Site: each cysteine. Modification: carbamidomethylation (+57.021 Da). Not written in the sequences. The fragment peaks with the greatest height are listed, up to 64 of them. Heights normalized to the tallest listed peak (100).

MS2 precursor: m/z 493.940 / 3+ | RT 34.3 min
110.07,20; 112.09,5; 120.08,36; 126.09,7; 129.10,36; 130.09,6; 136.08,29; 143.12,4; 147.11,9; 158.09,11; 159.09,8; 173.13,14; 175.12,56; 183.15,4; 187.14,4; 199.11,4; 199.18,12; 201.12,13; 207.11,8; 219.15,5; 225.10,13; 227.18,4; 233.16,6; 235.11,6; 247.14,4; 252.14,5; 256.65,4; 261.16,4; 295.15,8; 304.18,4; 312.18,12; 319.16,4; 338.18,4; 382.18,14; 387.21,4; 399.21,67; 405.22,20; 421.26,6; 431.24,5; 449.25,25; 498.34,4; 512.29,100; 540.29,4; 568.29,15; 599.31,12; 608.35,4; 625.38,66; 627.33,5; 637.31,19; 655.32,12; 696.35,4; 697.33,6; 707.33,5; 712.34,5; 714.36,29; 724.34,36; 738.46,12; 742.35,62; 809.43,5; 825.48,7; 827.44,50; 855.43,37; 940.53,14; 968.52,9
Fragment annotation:
175.12	y(1) +R
312.18	y(2) +H
399.21	y(3) +S
512.29	y(4) +L
256.65	y(4)++
625.38	y(5) +L
738.46	y(6) +L
825.48	y(7) +S
304.18	b(2) +RF
405.22	b(3) +T
568.29	b(4) +Y
655.32	b(5) +S
742.35	b(6) +S
855.43	b(7) +L
968.52	b(8) +L
158.09	y(1)-NH3
295.15	y(2)-NH3
382.18	y(3)-NH3
608.35	y(5)-NH3
387.21	b(3)-H2O
637.31	b(5)-H2O
319.16	b(5)-H2O++
724.34	b(6)-H2O
540.29	a(4)
714.36	a(6)
827.44	a(7)
940.53	a(8)
173.13	internal SL-CO
199.18	internal LL-CO
201.12	internal SL
225.10	internal SH
227.18	internal LL
338.18	internal LSH
110.07	immonium H
112.09	immonium R-NH3
120.08	immonium F
136.08	immonium Y
Leading candidate: RFTYSSLLLSHR
Probability: 99%
Not ruled out: none
Modified residues: none
Calculated mass: 1478.7994 Da
Explained intensity: 80%

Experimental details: Conditions of this sample: run type: standard. Precursors were fragmented using HCD. The peptides are synthetic standards.